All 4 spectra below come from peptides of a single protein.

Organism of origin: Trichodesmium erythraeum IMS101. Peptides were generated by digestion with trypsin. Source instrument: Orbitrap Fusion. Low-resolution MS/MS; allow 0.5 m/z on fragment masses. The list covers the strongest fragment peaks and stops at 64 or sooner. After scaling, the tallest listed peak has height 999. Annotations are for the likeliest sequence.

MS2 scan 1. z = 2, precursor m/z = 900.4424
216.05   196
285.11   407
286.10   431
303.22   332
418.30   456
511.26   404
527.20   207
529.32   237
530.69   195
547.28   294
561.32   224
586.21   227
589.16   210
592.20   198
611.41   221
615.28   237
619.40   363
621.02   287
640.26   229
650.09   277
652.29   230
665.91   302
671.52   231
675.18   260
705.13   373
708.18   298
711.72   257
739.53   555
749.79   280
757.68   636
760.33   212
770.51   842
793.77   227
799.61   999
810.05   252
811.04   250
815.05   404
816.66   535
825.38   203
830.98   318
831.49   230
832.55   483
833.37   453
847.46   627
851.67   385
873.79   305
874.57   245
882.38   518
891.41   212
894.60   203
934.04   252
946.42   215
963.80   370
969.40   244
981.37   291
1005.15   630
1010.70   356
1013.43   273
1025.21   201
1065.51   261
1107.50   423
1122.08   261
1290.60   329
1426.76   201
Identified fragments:
| m/z | ion |
|---|---|
| 216.05 | b2+ |
| 285.11 | b3-H2O+ or y3-H2O+ |
| 303.22 | y3+ or b3+ |
| 418.30 | y4+ |
| 511.26 | b5+ |
| 529.32 | y5-NH3+ |
| 530.69 | y10++ |
| 640.26 | b6+ |
| 749.79 | y14++ or b14++ |
| 831.49 | y8+ |
| 891.41 | parent-H2O++ |
| 946.42 | y9+ |
| 969.40 | b9+ |
| 1065.51 | b10-NH3+ |
| 1426.76 | y13+ |
Assignment: SQSAHETIDLTAQDGVK (almost certain)

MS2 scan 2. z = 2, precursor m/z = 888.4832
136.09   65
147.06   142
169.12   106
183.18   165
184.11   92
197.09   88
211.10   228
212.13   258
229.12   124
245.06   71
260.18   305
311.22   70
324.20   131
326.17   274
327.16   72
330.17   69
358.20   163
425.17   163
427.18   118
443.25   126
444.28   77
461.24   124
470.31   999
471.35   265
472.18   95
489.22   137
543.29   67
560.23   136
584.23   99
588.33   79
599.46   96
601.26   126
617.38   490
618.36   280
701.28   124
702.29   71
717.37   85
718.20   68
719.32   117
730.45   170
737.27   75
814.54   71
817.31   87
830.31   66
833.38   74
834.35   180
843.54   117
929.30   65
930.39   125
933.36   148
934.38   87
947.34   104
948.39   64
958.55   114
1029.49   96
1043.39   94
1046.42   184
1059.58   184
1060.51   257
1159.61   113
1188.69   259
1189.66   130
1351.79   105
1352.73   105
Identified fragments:
| m/z | ion |
|---|---|
| 136.09 | Imm-Y |
| 147.06 | y1+ |
| 169.12 | a2+ |
| 197.09 | b2+ |
| 260.18 | y2+ |
| 311.22 | b3+ |
| 425.17 | b4+ |
| 470.31 | y4+ |
| 471.35 | y4+ iso1 |
| 560.23 | a5+ |
| 588.33 | b5+ |
| 599.46 | y5-H2O+ |
| 617.38 | y5+ |
| 717.37 | b6+ |
| 730.45 | y6+ |
| 843.54 | y7+ |
| 933.36 | b8+ |
| 934.38 | b8+ iso1 |
| 958.55 | y8+ |
| 1029.49 | b9-NH3+ |
| 1046.42 | b9+ |
| 1059.58 | y9+ |
| 1159.61 | b10+ |
| 1188.69 | y10+ |
| 1189.66 | y10+ iso1 |
| 1351.79 | y11+ |
| 1352.73 | y11+ iso1 |
Assignment: VPNNYETDLIFPIIK (almost certain)

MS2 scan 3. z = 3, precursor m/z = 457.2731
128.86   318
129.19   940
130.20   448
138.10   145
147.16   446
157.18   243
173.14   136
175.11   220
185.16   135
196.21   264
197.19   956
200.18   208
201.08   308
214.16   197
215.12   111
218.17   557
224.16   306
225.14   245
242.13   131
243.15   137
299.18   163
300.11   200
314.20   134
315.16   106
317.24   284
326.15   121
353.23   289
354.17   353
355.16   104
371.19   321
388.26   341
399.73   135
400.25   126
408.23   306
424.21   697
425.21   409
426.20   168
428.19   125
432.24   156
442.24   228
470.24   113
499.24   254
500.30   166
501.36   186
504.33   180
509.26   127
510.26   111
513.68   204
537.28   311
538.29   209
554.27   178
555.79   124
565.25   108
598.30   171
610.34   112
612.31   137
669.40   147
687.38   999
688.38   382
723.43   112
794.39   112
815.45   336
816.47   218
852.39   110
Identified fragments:
| m/z | ion |
|---|---|
| 129.19 | y1-H2O+ |
| 147.16 | y1+ |
| 200.18 | y2-H2O+ |
| 214.16 | a2+ |
| 218.17 | y2+ |
| 224.16 | b2-H2O+ |
| 242.13 | b2+ |
| 299.18 | y3-H2O+ |
| 317.24 | y3+ |
| 353.23 | b3-H2O+ |
| 354.17 | b3-NH3+ |
| 355.16 | b3-NH3+ iso1 |
| 371.19 | b3+ |
| 388.26 | y4+ |
| 408.23 | y8++ |
| 424.21 | b4-H2O+ |
| 442.24 | b4+ |
| 501.36 | y5+ |
| 537.28 | b5-H2O+ |
| 687.38 | y7+ |
| 688.38 | y7+ iso1 |
| 815.45 | y8+ |
| 816.47 | y8+ iso1 |
Assignment: QLEALKGELAVAK (almost certain)

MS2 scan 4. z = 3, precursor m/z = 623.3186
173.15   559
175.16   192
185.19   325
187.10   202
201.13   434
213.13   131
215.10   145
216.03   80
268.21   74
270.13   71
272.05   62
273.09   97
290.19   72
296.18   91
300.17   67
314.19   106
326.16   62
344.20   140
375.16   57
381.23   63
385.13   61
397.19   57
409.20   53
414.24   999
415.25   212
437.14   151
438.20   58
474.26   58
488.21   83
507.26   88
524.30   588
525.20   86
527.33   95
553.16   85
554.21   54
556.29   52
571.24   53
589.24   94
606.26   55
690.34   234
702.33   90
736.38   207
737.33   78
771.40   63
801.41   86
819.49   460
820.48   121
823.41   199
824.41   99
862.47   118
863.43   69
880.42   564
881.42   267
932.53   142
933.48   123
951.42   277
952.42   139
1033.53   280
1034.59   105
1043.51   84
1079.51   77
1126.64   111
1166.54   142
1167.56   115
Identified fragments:
| m/z | ion |
|---|---|
| 173.15 | a2+ |
| 175.16 | y1+ |
| 201.13 | b2+ |
| 273.09 | y2-NH3+ |
| 290.19 | y2+ |
| 300.17 | b3+ |
| 397.19 | b4-H2O+ |
| 437.14 | y3+ |
| 438.20 | y3+ iso1 |
| 474.26 | a5+ |
| 507.26 | y4-NH3+ |
| 524.30 | y4+ |
| 525.20 | y4+ iso1 |
| 571.24 | b6-H2O+ |
| 589.24 | b6+ |
| 606.26 | y5-NH3+ |
| 702.33 | b7+ |
| 736.38 | y6+ |
| 737.33 | y6+ iso1 |
| 771.40 | b8-H2O+ |
| 823.41 | y7+ |
| 824.41 | y7+ iso1 |
| 862.47 | y8-H2O+ |
| 880.42 | y8+ |
| 881.42 | y8+ iso1 |
| 951.42 | y9+ |
| 952.42 | y9+ iso1 |
| 1079.51 | y10+ |
| 1166.54 | y11+ |
| 1167.56 | y11+ iso1 |
Assignment: SLVDSSISQAGSLVSFDR (almost certain)

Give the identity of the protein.
Alanine--tRNA ligase (alaS, Q10VG8).

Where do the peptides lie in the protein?
VPNNYETDLIFPIIK (238-252), SQSAHETIDLTAQDGVK (431-447), SLVDSSISQAGSLVSFDR (573-590), QLEALKGELAVAK (742-754).

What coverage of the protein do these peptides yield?
Covered: 63 of 874 residues = 7%.